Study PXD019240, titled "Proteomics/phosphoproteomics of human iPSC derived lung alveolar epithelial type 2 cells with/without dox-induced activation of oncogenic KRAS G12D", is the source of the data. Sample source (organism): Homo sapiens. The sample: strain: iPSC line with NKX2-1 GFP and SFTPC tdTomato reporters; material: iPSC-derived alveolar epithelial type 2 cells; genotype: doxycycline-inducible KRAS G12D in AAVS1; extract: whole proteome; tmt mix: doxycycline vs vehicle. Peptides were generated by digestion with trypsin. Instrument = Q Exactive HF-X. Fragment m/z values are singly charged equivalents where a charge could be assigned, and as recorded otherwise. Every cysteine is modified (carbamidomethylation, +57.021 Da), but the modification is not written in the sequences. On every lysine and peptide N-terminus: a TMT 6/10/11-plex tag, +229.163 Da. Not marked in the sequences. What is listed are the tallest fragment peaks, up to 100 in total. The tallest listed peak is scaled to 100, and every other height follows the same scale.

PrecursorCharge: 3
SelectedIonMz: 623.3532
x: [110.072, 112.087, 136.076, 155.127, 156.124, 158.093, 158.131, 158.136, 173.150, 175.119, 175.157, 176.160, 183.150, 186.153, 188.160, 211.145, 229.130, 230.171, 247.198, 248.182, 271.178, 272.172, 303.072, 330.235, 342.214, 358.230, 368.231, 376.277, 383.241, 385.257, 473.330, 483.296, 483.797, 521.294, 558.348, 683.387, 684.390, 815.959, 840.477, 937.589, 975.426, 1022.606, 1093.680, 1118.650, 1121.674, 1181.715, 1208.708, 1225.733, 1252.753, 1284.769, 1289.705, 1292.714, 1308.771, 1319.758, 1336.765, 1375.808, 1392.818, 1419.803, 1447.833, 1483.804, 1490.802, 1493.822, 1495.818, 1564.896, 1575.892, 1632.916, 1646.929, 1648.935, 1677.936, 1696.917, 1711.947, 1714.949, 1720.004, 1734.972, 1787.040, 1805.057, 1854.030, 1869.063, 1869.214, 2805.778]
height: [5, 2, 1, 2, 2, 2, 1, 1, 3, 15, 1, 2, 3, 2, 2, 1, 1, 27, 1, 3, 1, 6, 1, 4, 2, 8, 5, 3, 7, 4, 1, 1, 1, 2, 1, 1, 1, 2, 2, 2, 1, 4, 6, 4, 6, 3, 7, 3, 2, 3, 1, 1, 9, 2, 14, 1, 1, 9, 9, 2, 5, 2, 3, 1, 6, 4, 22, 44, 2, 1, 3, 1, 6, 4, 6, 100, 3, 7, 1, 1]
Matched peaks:
ion	m/z
y1 +R	175.119
y3 +PL	385.257
b1 +Q	358.230
b2 +Y	521.294
b4^2 +SK	483.296
b5 +G	1022.606
b6 +V	1121.674
b7 +S	1208.708
b8 +Q	1336.765
b9 +M[Oxidation]	1483.804
y1-NH3	158.093
y2-NH3	271.178
y3-NH3	368.231
y6-CH4SO	683.387
b9-CH4SO	1419.803
a1	330.235
a6	1093.680
a8	1308.771
Imm-R-NH3	112.087
Imm-Y	136.076
intact tag	230.171
b4^2 iso1	483.797
Candidates:
- QYSKGVSQM[Oxidation]PLR	confident
Calculated monoisotopic mass: 1867.0391 Da | Error: -0.7 ppm | Matched intensity: 29% | Backbone bonds with an ion: 9 of 11 | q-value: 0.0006 | Measured neutral mass: 1867.038 Da